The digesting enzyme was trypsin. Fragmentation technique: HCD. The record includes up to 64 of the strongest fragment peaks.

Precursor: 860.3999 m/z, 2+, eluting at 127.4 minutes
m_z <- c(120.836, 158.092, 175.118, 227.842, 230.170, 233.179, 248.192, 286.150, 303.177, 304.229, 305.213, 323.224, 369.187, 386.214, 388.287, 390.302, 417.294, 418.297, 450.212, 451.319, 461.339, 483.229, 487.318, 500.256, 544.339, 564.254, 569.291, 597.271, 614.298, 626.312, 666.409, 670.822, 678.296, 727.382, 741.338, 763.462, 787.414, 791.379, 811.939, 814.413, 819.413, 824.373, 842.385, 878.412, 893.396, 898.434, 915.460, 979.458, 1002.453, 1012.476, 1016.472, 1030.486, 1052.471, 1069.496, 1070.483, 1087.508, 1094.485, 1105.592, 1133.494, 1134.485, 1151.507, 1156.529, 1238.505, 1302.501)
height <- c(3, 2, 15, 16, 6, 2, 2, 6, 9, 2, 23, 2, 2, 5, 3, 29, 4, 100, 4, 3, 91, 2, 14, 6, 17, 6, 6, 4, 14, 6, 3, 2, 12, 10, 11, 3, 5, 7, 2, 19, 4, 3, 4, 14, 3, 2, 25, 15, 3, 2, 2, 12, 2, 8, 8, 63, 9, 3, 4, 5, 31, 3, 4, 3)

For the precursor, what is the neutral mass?
1718.785 Da, found by subtracting 1.00728 from the m/z and multiplying the difference by 2.

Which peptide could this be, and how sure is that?
[TMTpro]-LC[Trioxidation]GDTSLNNM[Oxidation]QR - very likely

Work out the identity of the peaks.
158.092	y1-NH3
175.118	y1
286.150	y2-NH3
303.177	y2
305.213	intact tag
386.214	y3-CH4SO
390.302	a1
418.297	b1
450.212	y3
500.256	y4-CH4SO
564.254	y4
569.291	b2
614.298	y5-CH4SO
626.312	b3
678.296	y5
727.382	y6-CH4SO
741.338	b4
791.379	y6
814.413	y7-CH4SO
824.373	b5-H2O
842.385	b5
878.412	y7
915.460	y8-CH4SO
979.458	y8
1030.486	y9-CH4SO
1087.508	y10-CH4SO
1094.485	y9
1133.494	y10-H2O
1134.485	y10-NH3
1151.507	y10
1238.505	y11-CH4SO
1302.501	y11

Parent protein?
Importin-5 (IPO5, O00410), residues 265 to 276.

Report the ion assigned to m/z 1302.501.
The peak at m/z 1302.501 belongs to y11, i.e. the last 11 residues (CGDTSLNNMQR), charge 1+.

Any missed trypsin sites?
No site was missed.

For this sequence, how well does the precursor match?
The calculated m/z comes out at 860.4017, for an error of -2.1 ppm.